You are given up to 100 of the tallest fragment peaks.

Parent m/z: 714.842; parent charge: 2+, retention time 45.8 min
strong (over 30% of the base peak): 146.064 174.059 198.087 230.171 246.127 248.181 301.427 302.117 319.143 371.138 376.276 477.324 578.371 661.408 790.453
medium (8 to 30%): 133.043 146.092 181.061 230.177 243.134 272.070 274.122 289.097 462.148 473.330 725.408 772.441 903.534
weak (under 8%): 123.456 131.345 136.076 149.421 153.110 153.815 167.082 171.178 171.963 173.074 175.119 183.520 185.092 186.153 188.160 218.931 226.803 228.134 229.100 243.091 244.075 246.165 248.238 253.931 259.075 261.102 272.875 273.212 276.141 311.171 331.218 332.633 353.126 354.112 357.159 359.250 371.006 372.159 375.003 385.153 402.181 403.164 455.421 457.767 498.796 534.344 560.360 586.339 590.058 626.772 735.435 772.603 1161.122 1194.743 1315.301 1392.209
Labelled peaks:
376.276  y(1) +K(tmt)
477.324  y(2) +T
578.371  y(3) +T
725.408  y(4) +M(ox)
174.059  b(1) +(ac)-M
302.117  b(2) +Q
462.148  b(3) +C(cam)
359.250  y(1)-NH3
560.360  y(3)-H2O
661.408  y(4)-CH4SO
790.453  y(5)-CH4SO
903.534  y(6)-CH4SO
146.064  a(1)
274.122  a(2)
385.153  C(cam)LE-H2O internal
402.181  QC(cam)L internal
403.164  C(cam)LE internal
133.043  immonium C(cam)
230.171  intact tag
Possible sequences:
1. (ac)-MQC(cam)LEM(ox)TTK(tmt) - secure, 99%
Mods: acetylation on the N-terminus, carbamidomethylation on C3, oxidation on M6 and a TMT 6/10/11-plex tag on K9 | Monoisotopic mass: 1427.6661 Da | Matched intensity: 51% | Cleavages seen: 7 of 8 | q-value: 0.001 | Residues the ladder does not order: L4-E5

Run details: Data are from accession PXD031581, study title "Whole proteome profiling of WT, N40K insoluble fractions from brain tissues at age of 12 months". The sample is from Mus musculus. Proteolysis: trypsin. Recorded with HCD fragmentation (instrument: Q Exactive HF).